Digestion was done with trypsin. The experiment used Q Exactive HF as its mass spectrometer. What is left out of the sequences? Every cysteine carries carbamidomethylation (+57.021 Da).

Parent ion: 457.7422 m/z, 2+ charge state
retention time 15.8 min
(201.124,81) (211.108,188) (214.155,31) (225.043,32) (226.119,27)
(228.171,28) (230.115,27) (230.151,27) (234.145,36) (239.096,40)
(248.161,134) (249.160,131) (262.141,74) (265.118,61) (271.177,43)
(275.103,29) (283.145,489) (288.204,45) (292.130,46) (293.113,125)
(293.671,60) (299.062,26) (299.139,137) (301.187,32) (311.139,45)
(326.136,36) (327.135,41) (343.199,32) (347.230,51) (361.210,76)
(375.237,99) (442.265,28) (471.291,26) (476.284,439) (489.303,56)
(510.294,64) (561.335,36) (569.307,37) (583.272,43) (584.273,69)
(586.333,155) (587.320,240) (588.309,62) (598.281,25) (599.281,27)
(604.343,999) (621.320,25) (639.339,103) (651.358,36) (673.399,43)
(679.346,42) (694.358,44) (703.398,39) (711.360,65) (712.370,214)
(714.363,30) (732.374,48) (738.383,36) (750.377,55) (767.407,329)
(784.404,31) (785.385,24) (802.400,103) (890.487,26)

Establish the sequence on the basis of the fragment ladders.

The 2+ precursor at m/z 457.7422 corresponds to a neutral mass of 913.470 Da.

The y ions, taken from the C-terminus, build up from water plus a proton (19.018):
y2 288.204: +269.186 = a mass that would fit L/I + R
y3 375.237: +87.033 = S
y4 476.284: +101.047 = T
y5 604.343: +128.059 = Q
y6 767.407: +163.064 = Y
Subtracting the last y ion from MH+: 147.07 = F

Combined: FYQTS[269.186]. These steps give only the mass of each gap.

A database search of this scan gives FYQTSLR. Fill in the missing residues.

269.186 = LR (calculated 269.185)
The whole peptide comes to 913.466 Da, against 913.470 measured.

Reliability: secure
Assignments:
ion	m/z
y2	288.204
y3	375.237
y4	476.284
y5	604.343
y6	767.407
b2	311.139
y2-NH3	271.177
y5-H2O	586.333
y5-NH3	587.320
y5-H2O++	293.671
y6-NH3	750.377
a2	283.145
internal SL	201.124
internal QT	230.115
internal YQ	292.130